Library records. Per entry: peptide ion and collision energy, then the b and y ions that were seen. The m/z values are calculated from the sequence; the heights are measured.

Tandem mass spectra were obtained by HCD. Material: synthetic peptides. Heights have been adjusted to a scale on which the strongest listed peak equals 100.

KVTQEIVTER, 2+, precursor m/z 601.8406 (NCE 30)
1074.579,"31"(y9)  1028.562,"2"(b9)  975.511,"100"(y8)
874.463,"24"(y7)  798.472,"4"(b7)  746.404,"31"(y6)
699.404,"4"(b6)  617.362,"23"(y5)  586.320,"3"(b5)
537.793,"1"(y9++)  504.278,"15"(y4)  488.259,"6"(y8++)
457.277,"1"(b4)  405.209,"10"(y3)  329.218,"6"(b3)
304.162,"2"(y2)  228.171,"18"(b2)  175.119,"12"(y1)

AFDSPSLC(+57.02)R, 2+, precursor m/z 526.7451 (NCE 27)
834.377,"100"(y7)  719.350,"49"(y6)  632.318,"80"(y5)
535.266,"7"(y4)  491.227,"5"(y8++)  448.234,"2"(y3)
421.172,"12"(b4)  360.179,"5"(y6++)  335.150,"6"(y2)
334.140,"20"(b3)  316.663,"11"(y5++)  219.113,"38"(b2)
175.119,"5"(y1)

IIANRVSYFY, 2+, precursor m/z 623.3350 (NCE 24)
1132.579,"10"(y9)  1064.589,"40"(b9)  1019.495,"100"(y8)
948.457,"10"(y7)  917.520,"76"(b8)  834.414,"2"(y6)
754.457,"17"(b7)  678.313,"2"(y5)  667.425,"12"(b6)
579.245,"2"(y4)  568.357,"7"(b5)  566.793,"3"(y9++)
532.798,"11"(b9++)  492.213,"6"(y3)  459.264,"11"(b8++)
377.732,"2"(b7++)  329.150,"60"(y2)  298.213,"5"(b3)
227.175,"42"(b2)  182.081,"49"(y1)